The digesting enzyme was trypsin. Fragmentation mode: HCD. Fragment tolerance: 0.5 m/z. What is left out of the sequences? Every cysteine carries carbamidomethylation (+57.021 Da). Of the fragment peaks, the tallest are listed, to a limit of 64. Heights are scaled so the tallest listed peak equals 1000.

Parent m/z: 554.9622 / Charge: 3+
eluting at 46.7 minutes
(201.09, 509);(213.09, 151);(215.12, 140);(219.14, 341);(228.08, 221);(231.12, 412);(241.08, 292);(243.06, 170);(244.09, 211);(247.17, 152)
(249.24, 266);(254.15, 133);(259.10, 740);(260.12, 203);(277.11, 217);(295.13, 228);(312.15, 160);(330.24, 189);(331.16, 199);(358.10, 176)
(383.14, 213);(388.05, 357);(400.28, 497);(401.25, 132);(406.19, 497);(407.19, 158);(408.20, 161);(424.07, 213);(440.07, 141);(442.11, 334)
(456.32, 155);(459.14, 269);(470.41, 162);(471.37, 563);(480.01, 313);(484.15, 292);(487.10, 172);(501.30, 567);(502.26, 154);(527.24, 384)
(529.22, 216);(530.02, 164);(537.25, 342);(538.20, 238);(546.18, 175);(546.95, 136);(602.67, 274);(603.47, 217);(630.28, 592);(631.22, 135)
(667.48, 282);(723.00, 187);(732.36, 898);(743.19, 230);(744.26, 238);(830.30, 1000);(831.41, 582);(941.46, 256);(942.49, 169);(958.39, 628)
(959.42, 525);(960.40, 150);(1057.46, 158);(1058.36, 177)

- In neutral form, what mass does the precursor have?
  1661.865 Da, the result of (m/z minus 1.00728) times 3.

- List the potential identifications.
  SIEEFVQSLETPRK [high, 99%]

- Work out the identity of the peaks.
  400.28 y3, 501.30 y4, 630.28 y5, 830.30 y7, 958.39 y8, 480.01 y8^2, 1057.46 y9, 529.22 y9^2, 602.67 y10^2, 667.48 y11^2, 732.36 y12^2, 201.09 b2, 330.24 b3, 459.14 b4, 383.14 y3-17, 941.46 y8-17, 723.00 y12-18^2, 312.15 b3-18, 408.20 b7-18^2, 401.25 y3+i, 502.26 y4+i, 631.22 y5+i, 831.41 y7+i, 942.49 y8-17+i

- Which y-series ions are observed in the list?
  y3, y4, y5, y7, y8, y9, y10, y11 and y12.

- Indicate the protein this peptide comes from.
  6-phosphogluconate dehydrogenase, NADP(+)-dependent, decarboxylating (gndA, P80859), residues 56 to 69.

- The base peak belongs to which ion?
  Peak at m/z 830.30, assigned y7: the last 7 residues (SLETPRK), charge 1+.